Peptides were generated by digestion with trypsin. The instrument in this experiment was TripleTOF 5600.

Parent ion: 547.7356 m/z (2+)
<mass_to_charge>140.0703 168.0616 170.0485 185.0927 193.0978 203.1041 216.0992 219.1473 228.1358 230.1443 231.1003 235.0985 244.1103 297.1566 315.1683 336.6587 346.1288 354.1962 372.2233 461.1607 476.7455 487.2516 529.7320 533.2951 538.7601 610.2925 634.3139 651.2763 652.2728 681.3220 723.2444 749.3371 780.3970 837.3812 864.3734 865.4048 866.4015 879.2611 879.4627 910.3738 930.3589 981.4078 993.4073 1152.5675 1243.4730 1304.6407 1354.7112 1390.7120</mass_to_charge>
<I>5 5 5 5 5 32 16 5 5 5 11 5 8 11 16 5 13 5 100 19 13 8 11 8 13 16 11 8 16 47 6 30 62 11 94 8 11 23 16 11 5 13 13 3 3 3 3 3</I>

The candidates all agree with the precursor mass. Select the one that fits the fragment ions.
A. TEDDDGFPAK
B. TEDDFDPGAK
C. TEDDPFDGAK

Answer: B
Totals of matched b and y ions: 6 for A, 9 for B and 6 for C.

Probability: 99%
Matched peaks: 372.2233 = y4 | 487.2516 = y5 +D | 634.3139 = y6 +F | 749.3371 = y7 +D | 864.3734 = y8 +D | 993.4073 = y9 +E | 231.1003 = b2 +TE | 346.1288 = b3 +D | 723.2444 = b6 +DFD | 930.3589 = b9-H2O | 203.1041 = a2